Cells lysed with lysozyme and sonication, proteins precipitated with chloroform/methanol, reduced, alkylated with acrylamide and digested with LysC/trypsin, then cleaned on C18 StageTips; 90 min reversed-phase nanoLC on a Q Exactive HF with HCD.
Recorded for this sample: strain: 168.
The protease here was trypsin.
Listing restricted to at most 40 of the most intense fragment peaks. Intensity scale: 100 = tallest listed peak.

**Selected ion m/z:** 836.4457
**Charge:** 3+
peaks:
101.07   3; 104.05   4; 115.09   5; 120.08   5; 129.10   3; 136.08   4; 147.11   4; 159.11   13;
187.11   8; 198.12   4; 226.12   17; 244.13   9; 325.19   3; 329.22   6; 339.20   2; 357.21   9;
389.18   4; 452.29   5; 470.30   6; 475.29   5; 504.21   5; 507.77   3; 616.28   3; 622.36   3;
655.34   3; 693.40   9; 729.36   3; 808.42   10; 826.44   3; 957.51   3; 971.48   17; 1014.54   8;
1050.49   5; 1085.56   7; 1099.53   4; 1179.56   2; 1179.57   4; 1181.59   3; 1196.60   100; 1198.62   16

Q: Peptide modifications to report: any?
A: No, nothing to report.

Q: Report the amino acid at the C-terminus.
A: Lysine, K.

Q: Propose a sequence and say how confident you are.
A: SVGLIIENMQLLPQYDAFTNLK (99%)

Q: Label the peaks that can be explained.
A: 147.11 = y(1) +K | 475.29 = y(4) +TNL | 622.36 = y(5) +F | 693.40 = y(6) +A | 808.42 = y(7) +D | 971.48 = y(8) +Y | 1099.53 = y(9) +Q | 1196.60 = y(10) +P | 187.11 = b(2) +SV | 244.13 = b(3) +G | 357.21 = b(4) +L | 470.30 = b(5) +I | 957.51 = b(9) | 1085.56 = b(10) +Q | 129.10 = y(1)-H2O | 1179.57 = y(10)-NH3 | 226.12 = b(3)-H2O | 339.20 = b(4)-H2O | 452.29 = b(5)-H2O | 159.11 = a(2) | 329.22 = a(4) | 389.18 = int. PQY | 504.21 = int. PQYD | 101.07 = imm Q | 104.05 = imm M | 120.08 = imm F | 136.08 = imm Y

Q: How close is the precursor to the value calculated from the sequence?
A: The expected m/z is 836.4453, making the error +0.4 ppm.

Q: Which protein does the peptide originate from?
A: Uncharacterized ABC transporter ATP-binding protein YybJ (yybJ, P37494), residues 74 to 95.

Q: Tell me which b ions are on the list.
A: b2, b3, b4, b5, b9 and b10.